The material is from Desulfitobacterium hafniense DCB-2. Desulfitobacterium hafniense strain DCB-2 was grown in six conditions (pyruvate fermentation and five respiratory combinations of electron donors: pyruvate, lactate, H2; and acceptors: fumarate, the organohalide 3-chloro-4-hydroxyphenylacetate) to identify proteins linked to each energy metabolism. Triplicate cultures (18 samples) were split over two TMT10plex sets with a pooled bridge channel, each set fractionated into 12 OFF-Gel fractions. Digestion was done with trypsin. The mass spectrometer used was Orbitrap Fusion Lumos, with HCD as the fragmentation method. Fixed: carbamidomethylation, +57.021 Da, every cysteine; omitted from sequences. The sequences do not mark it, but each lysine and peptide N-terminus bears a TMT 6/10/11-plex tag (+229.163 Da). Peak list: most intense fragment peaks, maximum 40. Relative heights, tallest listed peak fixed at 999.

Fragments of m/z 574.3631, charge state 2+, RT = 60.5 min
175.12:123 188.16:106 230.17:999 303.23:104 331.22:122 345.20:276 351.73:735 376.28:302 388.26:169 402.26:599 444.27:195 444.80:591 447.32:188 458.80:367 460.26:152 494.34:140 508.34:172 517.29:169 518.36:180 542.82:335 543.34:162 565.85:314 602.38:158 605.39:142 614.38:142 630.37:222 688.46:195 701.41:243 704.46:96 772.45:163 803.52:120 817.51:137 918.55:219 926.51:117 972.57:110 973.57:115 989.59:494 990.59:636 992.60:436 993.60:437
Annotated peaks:
* 376.28 = y1
* 605.39 = y4
* 704.46 = y5
* 345.20 = b1
* 444.27 = b2
* 543.34 = b3
* 614.38 = b4
* 772.45 = b6
* 565.85 = prec-NH3^2+
* 230.17 = cleaved tag
Shortlist:
  DVVAASK [fair, 80%]
  DVVASAK [speculative, 15%]
The order of two neighbouring residues is in doubt.
Precursor neutral mass: 1146.712 Da